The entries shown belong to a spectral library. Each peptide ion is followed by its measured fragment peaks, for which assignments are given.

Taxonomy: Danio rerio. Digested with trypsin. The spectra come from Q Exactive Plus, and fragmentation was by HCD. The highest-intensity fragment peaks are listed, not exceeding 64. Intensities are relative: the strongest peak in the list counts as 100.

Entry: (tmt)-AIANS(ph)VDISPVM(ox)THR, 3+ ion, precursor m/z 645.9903
102.055 12
120.081 13
136.075 13
141.102 11
157.097 9
169.133 17 int. PV-CO
175.118 47 y1
197.128 8 int. PV
201.123 38 int. IS
230.170 27 tag ion
255.144 11
272.686 10
284.122 9
301.206 18 b1
312.176 10 y2
316.149 9 int. DIS
334.699 35
346.694 16 y6-CH4SO²⁺
361.722 16
370.235 100
376.274 24
378.693 66 y6²⁺
384.232 15
390.209 9 y7-CH4SO²⁺
398.165 18
413.225 15 y3
414.289 42 b2
422.209 34 y7²⁺
433.295 9
441.746 65
447.310 8
485.326 68 b3
496.260 20 y4-CH4SO
544.363 12
548.319 9
560.258 19 y4
564.816 11
565.826 13
580.637 9
592.987 9
595.329 9 y5-CH4SO
596.337 10
597.347 11
597.839 14
599.369 38 b4
659.330 8 y5
663.402 9
668.390 72 b5-H3PO4
675.358 8
692.381 82 y6-CH4SO
739.462 11
756.379 89 y6
767.457 30 b6-H3PO4
779.411 67 y7-CH4SO
789.391 11
803.406 23
843.411 55 y7
882.484 100 b7-H3PO4
892.496 16 y8-CH4SO
956.490 13 y8
980.461 41 b7
995.568 11 b8-H3PO4
1007.523 23 y9-CH4SO
1071.521 18 y9
Chance of being right: 99%

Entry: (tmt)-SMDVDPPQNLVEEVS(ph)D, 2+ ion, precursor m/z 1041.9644
102.054 2 imm. E
120.080 2
201.122 2 int. VE-CO
203.064 4 y2-H3PO4
216.843 2
223.128 3
226.117 2 int. PQ
229.116 3 int. VE
230.168 9 tag ion
231.059 3
241.079 3 int. EE-H2O
245.074 2
245.110 3
259.090 7 int. EE
301.040 3 y2
302.132 21 y3-H3PO4
323.169 8 int. PPQ
358.158 2 int. VEE
376.272 6
400.108 5 y3
409.168 2
409.216 2
413.163 12
431.173 3 y4-H3PO4
437.210 8 int. PPQN
473.325 4
522.299 3
524.195 2
542.204 9
550.295 9 int. PPQNL
560.215 5 y5-H3PO4
563.265 12 b3
607.285 8
649.360 6 int. PPQNLV
659.280 2 y6-H3PO4
662.331 9 b4
663.825 14
689.922 2
705.372 3
759.344 4 b5-H2O
776.354 3
777.358 100 b5
777.432 3
792.118 3
874.412 7 b6
876.417 2
882.684 3
885.473 3
903.933 2
907.443 2
916.710 2
966.395 3
988.143 3
992.762 3
1001.684 3
1031.762 3
1078.499 2
1099.515 5 b8
1208.571 8 y11-H3PO4
1210.585 3
1213.554 6 b9
1326.642 3 b10
1327.641 3 b10+i
1425.700 4 b11
Chance of being right: 99%

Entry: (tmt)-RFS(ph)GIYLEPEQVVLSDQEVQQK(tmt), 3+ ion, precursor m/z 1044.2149
101.071 12 imm. Q
120.080 14 imm. F
136.075 16 imm. Y
138.054 19
183.148 10
204.085 13
227.101 23 int. EP
228.133 11 int. QV
230.169 54 tag ion
248.179 21
355.159 61 int. PEQ
376.273 100 y1
421.724 15
454.226 28 int. PEQV
473.325 12
504.331 62 y2
517.253 21 b6²⁺
553.295 13 int. PEQVV
573.795 17 b7²⁺
589.327 22 b8-H3PO4²⁺
602.357 33 b3-H3PO4
615.360 14 y3-NH3
632.388 77 y3
638.315 44 b8²⁺
643.394 18
693.336 20
731.456 49 y4
751.362 14 b10²⁺
751.864 16 b10²⁺+i
756.472 14
756.516 10
766.402 39 b11-H3PO4²⁺
815.390 51 b11²⁺
815.879 45
816.443 16
816.946 21
850.927 13
860.497 29 y5
864.924 36 b12²⁺
865.415 38
866.480 17
870.439 20 b5
871.536 12
914.461 27 b13²⁺
919.539 19
922.517 10
963.494 10
971.531 13 y6-NH3
976.563 11
979.483 14
979.831 14
988.557 29 y6
995.976 13
1005.513 14 b15-H2O²⁺
1023.042 11 b16-H3PO4²⁺
1033.499 10 b6
1075.635 14
1103.582 30 y7
1146.583 13 b7
1177.646 25 b8-H3PO4
1190.613 69 y8
1275.625 46 b8
1303.698 43 y9
1402.766 29 y10
Chance of being right: 99%

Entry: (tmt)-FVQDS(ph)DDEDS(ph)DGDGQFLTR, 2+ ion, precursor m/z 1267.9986
107.966 6
123.939 4
138.053 10
175.117 13 y1
204.084 12
230.168 21 tag ion
274.089 6
276.163 6 y2
349.239 10 a1
377.234 24 b1
476.302 16 b2
536.312 8 y4
604.360 11 b3
719.384 22 b4
721.390 48 y6
788.401 5 b5-H3PO4
847.445 5
893.437 37 y8
896.626 4
903.423 8 b6-H3PO4
935.403 5
941.556 4
973.419 5
990.318 5
996.690 5
998.154 5
1008.457 6 y9
1018.456 8 b7-H3PO4
1026.164 4
1031.476 5
1042.546 5
1077.484 12 y10-H3PO4
1096.863 5
1115.308 4
1118.041 5
1144.098 5
1151.275 4
1160.996 19
1168.806 4
1170.003 100
1170.323 4
1170.348 4
1175.458 5 y10
1179.005 27
1192.513 4 y11-H3PO4
1199.935 4
1201.983 5
1209.983 8
1210.987 8
1217.729 6
1218.991 43 prec-H3PO4²⁺
1227.994 4
1258.971 5 prec-H2O²⁺
1262.522 7 b9-H3PO4
1276.392 5
1294.497 4
1301.967 4
1317.636 4
1321.546 5 y12-H3PO4
1421.077 4
1436.574 5 y13-H3PO4
1446.562 6
1513.770 4
1620.603 4
Chance of being right: 99%

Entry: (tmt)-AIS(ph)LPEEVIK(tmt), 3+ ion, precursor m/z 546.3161
102.055 9 imm. E
112.535 4
120.081 4
183.112 5
199.107 11 int. PE-CO
204.672 4
209.376 4
227.102 26 int. PE
230.169 11 tag ion
259.092 6 int. EE
273.919 4
284.703 12
298.701 6
301.206 12 b1
301.792 4
338.131 4 int. PEE-H2O
340.690 4
356.143 28 int. PEE
376.274 68 y1
411.747 5
414.289 8 b2
416.675 4
463.782 5
483.310 26 b3-H3PO4
489.358 77 y2
568.402 21
569.374 11
588.425 23 y3
595.393 7
596.394 100 b4-H3PO4
685.370 6
688.811 4
699.456 9 y4-H2O
717.467 18 y4
759.284 7
784.437 6
794.490 5
822.489 9 b6-H3PO4
828.499 9 y5-H2O
846.510 8 y5
951.526 15 b7-H3PO4
1049.505 8 b7
1136.252 5
1447.253 5
Chance of being right: 99%